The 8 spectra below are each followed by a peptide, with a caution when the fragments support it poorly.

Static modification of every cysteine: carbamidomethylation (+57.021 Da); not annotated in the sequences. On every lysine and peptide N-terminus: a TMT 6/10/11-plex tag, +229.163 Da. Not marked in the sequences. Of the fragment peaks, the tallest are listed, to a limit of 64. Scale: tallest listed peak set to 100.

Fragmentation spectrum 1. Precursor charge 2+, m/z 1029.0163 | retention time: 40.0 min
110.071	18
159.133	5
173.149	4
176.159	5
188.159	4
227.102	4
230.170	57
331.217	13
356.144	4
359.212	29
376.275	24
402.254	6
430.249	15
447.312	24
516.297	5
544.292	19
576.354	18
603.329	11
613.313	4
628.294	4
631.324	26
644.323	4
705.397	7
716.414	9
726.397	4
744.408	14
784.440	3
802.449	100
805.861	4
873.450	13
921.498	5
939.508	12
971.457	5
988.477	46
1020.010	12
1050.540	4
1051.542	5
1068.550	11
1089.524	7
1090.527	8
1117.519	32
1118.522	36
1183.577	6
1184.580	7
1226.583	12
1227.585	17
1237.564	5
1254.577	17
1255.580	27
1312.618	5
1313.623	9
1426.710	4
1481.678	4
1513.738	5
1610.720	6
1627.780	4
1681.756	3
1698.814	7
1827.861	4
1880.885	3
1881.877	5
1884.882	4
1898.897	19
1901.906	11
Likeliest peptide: EANSIEDEHPEEAK picked at isotope +1 [99%]
Fragment annotation:
376.275: y1
447.312: y2
576.354: y3
705.397: y4
802.449: y5
939.508: y6
1068.550: y7
1183.577: y8
1312.618: y9
359.212: b1
430.249: b2
544.292: b3
631.324: b4
744.408: b5
873.450: b6
988.477: b7
1117.519: b8
1254.577: b9
784.440: y5-18
921.498: y6-18
1050.540: y7-18
613.313: b4-18
726.397: b5-18
971.457: b7-17
331.217: a1
402.254: a2
516.297: a3
603.329: a4
716.414: a5
1089.524: a8
1226.583: a9
1020.010: p-17^2+
227.102: int(PE)
356.144: int(PEE)
110.071: imm(H)
230.170: whole tag
1051.542: y7-18 M+1
1090.527: a8 M+1
1118.522: b8 M+1
1184.580: y8 M+1
1227.585: a9 M+1
1255.580: b9 M+1
1313.623: y9 M+1

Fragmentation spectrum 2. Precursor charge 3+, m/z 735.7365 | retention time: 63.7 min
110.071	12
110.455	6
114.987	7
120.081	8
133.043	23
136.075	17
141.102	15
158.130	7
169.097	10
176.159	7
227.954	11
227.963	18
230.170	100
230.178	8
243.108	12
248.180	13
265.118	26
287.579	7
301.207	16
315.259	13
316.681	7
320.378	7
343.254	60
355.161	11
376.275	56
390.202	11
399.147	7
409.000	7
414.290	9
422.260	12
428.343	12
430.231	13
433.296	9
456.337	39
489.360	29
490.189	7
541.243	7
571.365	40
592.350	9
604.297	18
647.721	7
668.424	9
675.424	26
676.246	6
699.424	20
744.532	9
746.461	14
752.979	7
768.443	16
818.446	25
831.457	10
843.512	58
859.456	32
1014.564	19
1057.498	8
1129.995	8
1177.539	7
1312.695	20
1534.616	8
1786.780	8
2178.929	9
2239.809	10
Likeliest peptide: IIDQCLNQM(ox)PAGEIK picked at isotope +1 [98%]
Fragment annotation:
376.275: y1
489.360: y2
675.424: y4
746.461: y5
843.512: y6
422.260: y6^2+
343.254: b1
456.337: b2
571.365: b3
699.424: b4
859.456: b5
315.259: a1
428.343: a2
831.457: a5
355.161: int(PAGE)
133.043: imm(C(cam))
230.170: whole tag

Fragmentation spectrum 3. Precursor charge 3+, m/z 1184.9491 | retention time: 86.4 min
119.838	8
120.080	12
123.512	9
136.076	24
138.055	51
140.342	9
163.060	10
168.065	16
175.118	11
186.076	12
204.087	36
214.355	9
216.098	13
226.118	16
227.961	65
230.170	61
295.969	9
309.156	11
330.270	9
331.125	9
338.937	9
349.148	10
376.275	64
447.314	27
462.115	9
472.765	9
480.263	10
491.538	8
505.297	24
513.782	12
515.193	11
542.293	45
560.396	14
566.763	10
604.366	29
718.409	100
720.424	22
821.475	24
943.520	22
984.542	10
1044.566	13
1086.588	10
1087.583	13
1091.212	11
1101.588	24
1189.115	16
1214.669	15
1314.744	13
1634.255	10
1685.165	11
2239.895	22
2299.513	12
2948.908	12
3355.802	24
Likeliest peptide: FQVNPQTGLVTISSVSQDDYGTYTCLAK picked at isotope +2 [90%]
Fragment annotation:
376.275: y1
447.314: y2
560.396: y3
720.424: y4
821.475: y5
984.542: y6
505.297: b2
604.366: b3
718.409: b4
943.520: b6
1044.566: b7
1101.588: b8
1214.669: b9
331.125: int(SQD)
120.080: imm(F)
136.076: imm(Y)
230.170: whole tag

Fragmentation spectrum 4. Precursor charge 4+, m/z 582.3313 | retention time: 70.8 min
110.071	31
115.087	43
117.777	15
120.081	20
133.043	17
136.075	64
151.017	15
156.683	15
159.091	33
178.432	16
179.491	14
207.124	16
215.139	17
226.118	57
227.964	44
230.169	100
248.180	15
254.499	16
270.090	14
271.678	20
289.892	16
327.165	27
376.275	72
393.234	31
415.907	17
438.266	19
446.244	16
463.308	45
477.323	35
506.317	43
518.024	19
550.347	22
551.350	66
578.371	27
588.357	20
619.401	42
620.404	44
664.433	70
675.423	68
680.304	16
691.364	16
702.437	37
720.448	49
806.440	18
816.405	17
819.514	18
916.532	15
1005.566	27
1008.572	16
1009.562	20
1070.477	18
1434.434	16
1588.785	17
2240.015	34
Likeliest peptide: YLLTVSCVPQTGTPTTK picked at isotope +2 [99%]
Fragment annotation:
376.275: y1
477.323: y2
578.371: y3
675.423: y4
393.234: b1
506.317: b2
619.401: b3
720.448: b4
819.514: b5
916.532: y7-18
702.437: b4-18
327.165: int(PQT)
133.043: imm(C(cam))
136.075: imm(Y)
230.169: whole tag
620.404: b3 M+1

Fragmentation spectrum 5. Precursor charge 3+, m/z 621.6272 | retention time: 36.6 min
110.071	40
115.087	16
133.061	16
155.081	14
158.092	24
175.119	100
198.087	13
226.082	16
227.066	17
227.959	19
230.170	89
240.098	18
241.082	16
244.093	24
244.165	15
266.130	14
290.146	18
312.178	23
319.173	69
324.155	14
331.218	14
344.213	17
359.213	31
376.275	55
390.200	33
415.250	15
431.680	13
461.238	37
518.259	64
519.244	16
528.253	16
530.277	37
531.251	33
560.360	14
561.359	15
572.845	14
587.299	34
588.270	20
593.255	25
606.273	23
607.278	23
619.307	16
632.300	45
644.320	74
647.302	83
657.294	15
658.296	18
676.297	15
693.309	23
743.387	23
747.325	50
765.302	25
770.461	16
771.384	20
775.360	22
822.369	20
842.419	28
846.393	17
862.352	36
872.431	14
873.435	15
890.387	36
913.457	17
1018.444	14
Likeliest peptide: ECSSQQAALESEHR picked at isotope +2 [70%]; alternatively ECSSQQ(deam)AALESEHR picked at isotope +1 [10%]; alternatively ECSSQ(deam)QAALESEHR picked at isotope +1 [5%]
Either deamidation, or the instrument picked a heavier isotope.
Fragment annotation (first sequence):
175.119: y1
312.178: y2
528.253: y4
657.294: y5
359.213: b1
519.244: b2
606.273: b3
693.309: b4
158.092: y1-17
588.270: b3-18
331.218: a1
110.071: imm(H)
230.170: whole tag
607.278: b3 M+1
658.296: y5 M+1

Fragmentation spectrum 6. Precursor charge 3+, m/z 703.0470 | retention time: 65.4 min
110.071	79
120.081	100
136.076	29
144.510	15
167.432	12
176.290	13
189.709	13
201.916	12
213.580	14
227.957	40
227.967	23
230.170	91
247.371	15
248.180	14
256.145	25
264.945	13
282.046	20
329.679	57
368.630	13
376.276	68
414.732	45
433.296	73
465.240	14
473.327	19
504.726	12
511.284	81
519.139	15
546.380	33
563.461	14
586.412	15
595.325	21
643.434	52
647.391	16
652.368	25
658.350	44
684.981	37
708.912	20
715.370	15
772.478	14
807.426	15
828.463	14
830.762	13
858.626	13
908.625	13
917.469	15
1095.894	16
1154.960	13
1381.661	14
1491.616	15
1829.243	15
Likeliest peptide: SGHFIGVEYDEPLGK picked at isotope +1 [99%]
Fragment annotation:
376.276: y1
433.296: y2
546.380: y3
643.434: y4
772.478: y5
511.284: b3
256.145: b3^2+
658.350: b4
329.679: b4^2+
828.463: b6
414.732: b6^2+
110.071: imm(H)
120.081: imm(F)
136.076: imm(Y)
230.170: whole tag

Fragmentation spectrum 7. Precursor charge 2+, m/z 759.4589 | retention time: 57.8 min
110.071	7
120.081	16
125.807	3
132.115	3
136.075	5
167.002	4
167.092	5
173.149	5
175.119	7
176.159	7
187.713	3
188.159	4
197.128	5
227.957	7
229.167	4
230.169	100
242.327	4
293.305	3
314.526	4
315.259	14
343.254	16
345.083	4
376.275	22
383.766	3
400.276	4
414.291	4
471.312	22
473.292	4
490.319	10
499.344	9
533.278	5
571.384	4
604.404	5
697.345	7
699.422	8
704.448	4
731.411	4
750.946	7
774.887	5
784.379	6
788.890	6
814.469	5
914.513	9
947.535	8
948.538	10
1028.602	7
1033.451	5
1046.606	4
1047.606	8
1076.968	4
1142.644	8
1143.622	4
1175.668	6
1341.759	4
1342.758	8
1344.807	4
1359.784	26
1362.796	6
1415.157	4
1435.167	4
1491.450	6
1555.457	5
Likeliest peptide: LQVENTLNK picked at isotope +1 [99%]
Fragment annotation:
376.275: y1
490.319: y2
704.448: y4
947.535: y6
1046.606: y7
343.254: b1
471.312: b2
699.422: b4
914.513: b6
473.292: y2-17
315.259: a1
230.169: whole tag
948.538: y6 M+1
1047.606: y7 M+1

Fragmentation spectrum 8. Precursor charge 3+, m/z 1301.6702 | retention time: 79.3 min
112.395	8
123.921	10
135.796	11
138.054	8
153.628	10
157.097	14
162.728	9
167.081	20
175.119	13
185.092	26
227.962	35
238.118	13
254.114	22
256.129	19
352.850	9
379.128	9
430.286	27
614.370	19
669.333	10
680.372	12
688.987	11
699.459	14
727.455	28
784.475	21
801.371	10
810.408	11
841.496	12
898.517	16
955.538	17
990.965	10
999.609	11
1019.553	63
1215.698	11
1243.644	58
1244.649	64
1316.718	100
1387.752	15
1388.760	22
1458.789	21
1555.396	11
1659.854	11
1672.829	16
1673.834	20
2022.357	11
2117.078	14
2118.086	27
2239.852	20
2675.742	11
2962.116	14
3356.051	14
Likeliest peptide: VTPSIGGGGSSNPSSASIPSATTNSAAPSLPIEQLYTR picked at isotope +1 [90%]
Fragment annotation:
175.119: y1
680.372: y5
1019.553: y8
1316.718: y11
1387.752: y12
1458.789: y13
1659.854: y15
2117.078: y20
430.286: b2
614.370: b4
727.455: b5
784.475: b6
841.496: b7
898.517: b8
955.538: b9
1243.644: b12
1672.829: b17
699.459: a5
157.097: int(PS-28)
167.081: int(PS-18)
185.092: int(PS)
238.118: int(PSA-18)
256.129: int(PSA)
1244.649: b12 M+1
1388.760: y12 M+1
1673.834: b17 M+1
2118.086: y20 M+1

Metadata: Derived from Drosophila melanogaster. Conditions of this sample: material: embryos; time: 18-24 h after egg laying; extract: anti-HA immunoprecipitation; mixed conditions: BRWD3-HA IP and Oregon-R control IP, 3 replicates each. For digestion, trypsin was used. Precursors were fragmented using HCD; instrument: Orbitrap Fusion.